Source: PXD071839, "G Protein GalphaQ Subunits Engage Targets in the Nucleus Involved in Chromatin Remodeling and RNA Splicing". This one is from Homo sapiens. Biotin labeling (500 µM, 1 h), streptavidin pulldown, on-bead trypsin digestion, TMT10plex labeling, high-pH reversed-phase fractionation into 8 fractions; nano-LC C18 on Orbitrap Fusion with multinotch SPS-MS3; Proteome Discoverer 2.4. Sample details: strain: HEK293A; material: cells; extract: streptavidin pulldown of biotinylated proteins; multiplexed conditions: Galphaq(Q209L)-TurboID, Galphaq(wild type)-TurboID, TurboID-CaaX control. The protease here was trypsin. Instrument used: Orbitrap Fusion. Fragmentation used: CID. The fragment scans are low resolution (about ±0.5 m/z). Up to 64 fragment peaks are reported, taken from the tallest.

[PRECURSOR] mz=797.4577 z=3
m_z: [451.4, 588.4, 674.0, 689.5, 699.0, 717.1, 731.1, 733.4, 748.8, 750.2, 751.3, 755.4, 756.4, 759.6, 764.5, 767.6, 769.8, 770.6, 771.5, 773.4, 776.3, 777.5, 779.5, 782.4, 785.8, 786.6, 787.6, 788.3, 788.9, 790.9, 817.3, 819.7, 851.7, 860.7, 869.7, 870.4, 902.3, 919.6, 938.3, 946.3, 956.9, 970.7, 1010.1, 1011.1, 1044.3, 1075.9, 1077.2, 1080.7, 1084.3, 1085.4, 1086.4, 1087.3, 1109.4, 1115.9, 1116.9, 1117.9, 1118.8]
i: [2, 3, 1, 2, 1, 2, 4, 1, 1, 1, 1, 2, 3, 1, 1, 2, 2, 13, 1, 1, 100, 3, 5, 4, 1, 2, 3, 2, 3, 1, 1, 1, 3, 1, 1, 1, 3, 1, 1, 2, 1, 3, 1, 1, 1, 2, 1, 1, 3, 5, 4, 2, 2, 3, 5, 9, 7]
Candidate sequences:
- (+304.21)-FK(+304.21)MPSM(+15.99)NIQTHK(+304.21) 0.50
- (+304.21)-FK(+304.21)M(+15.99)PSMNIQTHK(+304.21) 0.40
The peaks do not settle the modification site.
Measured neutral mass: 2389.351 Da
What each peak is under the best match:
731.1  b7²⁺
902.3  b10²⁺
787.6  b8²⁺
588.4  y2
851.7  b9²⁺
689.5  y3